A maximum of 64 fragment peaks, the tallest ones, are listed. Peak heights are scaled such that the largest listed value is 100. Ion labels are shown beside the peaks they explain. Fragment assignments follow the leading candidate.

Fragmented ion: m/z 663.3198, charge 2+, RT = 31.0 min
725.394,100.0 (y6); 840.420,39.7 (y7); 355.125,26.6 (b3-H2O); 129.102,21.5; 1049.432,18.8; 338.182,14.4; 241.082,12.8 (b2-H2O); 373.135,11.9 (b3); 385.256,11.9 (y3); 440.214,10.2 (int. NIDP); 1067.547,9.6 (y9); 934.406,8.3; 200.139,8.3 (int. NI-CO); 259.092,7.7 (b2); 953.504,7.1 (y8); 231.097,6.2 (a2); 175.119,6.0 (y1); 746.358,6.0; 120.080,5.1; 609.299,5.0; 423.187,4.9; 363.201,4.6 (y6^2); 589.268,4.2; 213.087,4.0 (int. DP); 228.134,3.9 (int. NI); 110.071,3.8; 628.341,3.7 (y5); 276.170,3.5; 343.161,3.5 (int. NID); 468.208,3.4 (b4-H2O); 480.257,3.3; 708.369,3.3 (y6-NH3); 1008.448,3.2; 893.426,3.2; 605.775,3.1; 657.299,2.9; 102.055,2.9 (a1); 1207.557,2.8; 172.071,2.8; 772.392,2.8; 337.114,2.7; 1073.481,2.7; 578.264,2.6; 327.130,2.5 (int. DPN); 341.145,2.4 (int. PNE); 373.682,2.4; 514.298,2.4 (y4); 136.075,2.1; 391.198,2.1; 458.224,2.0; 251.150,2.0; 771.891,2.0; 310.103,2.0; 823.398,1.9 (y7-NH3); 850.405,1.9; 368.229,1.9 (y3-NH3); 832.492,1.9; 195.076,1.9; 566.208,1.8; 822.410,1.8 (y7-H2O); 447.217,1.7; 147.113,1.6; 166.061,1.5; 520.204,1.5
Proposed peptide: EENIDPNEPLR
Reliability: 99%
Elemental formula: C55H88N16O22
Theoretical neutral mass: 1324.6259 Da
Mass error: -0.6 ppm
Matched intensity: 66%
Observed mass: 1324.625 Da
Residues the ladder does not order: P9-L10
Another precursor seems to contribute: FKDGGYGFDYR, 2+, precursor 662.80. Ions: 276.170 b2, 338.182 y2, 391.198 b3, 657.299 y5, 934.406 y8, 1049.432 y9

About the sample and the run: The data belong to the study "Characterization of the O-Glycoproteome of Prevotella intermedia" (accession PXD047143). Sampled organism(s): Prevotella intermedia ATCC 25611 = DSM 20706. Conditions of this sample: strain: ATCC 25611. Proteolytic enzyme: trypsin. The measurements were made on Orbitrap Fusion Lumos.